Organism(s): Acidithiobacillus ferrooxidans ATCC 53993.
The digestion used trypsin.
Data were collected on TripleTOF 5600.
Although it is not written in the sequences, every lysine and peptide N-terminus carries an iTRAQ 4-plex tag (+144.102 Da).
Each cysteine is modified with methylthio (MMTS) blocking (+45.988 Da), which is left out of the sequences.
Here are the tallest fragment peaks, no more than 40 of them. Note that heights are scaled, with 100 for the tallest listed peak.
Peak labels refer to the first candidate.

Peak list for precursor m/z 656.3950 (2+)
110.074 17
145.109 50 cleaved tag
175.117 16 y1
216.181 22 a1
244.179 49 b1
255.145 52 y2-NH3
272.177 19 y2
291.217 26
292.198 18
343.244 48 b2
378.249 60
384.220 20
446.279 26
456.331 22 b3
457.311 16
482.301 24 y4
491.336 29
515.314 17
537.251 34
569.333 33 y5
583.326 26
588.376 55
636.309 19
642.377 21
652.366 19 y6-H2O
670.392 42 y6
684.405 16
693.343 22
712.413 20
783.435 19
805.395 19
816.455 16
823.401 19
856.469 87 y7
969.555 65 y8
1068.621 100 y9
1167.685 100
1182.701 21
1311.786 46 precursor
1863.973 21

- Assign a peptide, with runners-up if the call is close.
  * VVIWTSPLPR | high, 99%

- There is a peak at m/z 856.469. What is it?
  Peak m/z 856.469 -> y7: the last 7 residues (WTSPLPR), charge 1+.